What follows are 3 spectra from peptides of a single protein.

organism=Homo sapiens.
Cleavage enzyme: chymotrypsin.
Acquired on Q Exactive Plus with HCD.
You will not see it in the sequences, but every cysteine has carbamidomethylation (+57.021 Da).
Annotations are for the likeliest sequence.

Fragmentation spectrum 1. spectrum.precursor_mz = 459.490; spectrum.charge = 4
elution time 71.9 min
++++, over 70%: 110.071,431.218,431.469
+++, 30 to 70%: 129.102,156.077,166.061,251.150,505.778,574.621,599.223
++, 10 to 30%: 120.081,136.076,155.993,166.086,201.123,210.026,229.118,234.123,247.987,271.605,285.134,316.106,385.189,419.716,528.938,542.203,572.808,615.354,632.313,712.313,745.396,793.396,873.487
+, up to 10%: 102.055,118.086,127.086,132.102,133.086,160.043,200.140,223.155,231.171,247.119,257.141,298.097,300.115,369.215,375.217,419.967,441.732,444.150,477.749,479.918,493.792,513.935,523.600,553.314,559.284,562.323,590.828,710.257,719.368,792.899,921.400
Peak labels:
102.055,imm E
110.071,imm H
120.081,imm F
156.077,y1
223.155,a2
251.150,b2
271.605,y4^2
298.097,y2-H2O
300.115,y5^2
316.106,y2
375.217,b9^3
431.218,y14^4
431.469,y14^4 iso1
441.732,b7^2
479.918,y12^3
528.938,y13^3
542.203,y4
553.314,b9-H2O^2
562.323,b9^2
574.621,y14^3
599.223,y5
712.313,y6
719.368,y12^2
792.899,y13^2
793.396,y13^2 iso1
Proposed sequence: IHFNVRDIKIGPECH
Match probability: 0.99
Lower-ranked matches: n/a

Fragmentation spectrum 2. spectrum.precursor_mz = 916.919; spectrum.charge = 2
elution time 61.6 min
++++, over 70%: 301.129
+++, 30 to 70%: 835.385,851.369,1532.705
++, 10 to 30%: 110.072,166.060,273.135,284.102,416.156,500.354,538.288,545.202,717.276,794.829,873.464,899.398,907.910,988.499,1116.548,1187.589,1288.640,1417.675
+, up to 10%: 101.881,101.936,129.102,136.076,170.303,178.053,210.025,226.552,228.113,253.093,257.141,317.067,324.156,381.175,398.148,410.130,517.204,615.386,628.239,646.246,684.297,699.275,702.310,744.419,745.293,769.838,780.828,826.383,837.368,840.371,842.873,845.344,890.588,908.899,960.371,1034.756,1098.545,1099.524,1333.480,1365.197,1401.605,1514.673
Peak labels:
110.072,imm H
136.076,imm Y
253.093,internal-HD
273.135,a2
301.129,b2
398.148,b3-H2O
416.156,b3
500.354,y4
517.204,a4
545.202,b4
615.386,y5
628.239,b5-H2O
646.246,b5
699.275,b6-H2O
717.276,b6
744.419,y6
745.293,b12^2
794.829,b13^2
826.383,y14-H2O^2
835.385,y14^2
845.344,b7
851.369,b14^2
873.464,y7
907.910,precursor-H2O^2
960.371,b8
988.499,y8
1098.545,y9-H2O
1099.524,y9-NH3
1116.548,y9
1187.589,y10
1288.640,y11
1333.480,b11
1417.675,y12
1532.705,y13
Proposed sequence: YHDETAQDEEDRVLI
Match probability: 0.99
Lower-ranked matches: n/a

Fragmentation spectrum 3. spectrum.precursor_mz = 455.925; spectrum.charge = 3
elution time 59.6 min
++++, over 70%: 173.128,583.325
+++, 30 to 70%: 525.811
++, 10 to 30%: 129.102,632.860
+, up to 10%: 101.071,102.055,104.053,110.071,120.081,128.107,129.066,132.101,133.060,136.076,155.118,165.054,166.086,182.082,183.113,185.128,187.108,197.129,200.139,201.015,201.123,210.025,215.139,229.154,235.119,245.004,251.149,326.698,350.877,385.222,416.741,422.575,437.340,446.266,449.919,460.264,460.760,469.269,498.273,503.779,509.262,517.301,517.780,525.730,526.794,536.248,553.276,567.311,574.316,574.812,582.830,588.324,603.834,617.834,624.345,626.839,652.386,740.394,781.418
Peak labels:
102.055,imm E
110.071,imm H
132.101,y1
173.128,a2
183.113,b2-H2O
201.123,b2
251.149,y2-H2O
326.698,y6^2
350.877,y9^3
449.919,precursor-H2O^3
460.264,y8-H2O^2
460.760,y8-NH3^2
469.269,y8^2
517.301,y9-NH3^2
525.811,y9^2
574.316,y10-H2O^2
574.812,y10-NH3^2
583.325,y10^2
617.834,b11^2
624.345,y11-NH3^2
632.860,y11^2
652.386,y6
Proposed sequence: TVN[+0.9840]LREGGRLHL
Match probability: 0.99
Lower-ranked matches: n/a

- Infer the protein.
  Pleckstrin homology domain-containing family B member 1 (PLEKHB1, Q9UF11).

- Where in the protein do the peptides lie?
  YHDETAQDEEDRVLI (54-68), IHFNVRDIKIGPECH (68-82), TVNLREGGRLHL (97-108).

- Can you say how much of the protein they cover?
  covered=41; length=243 residues; coverage=17%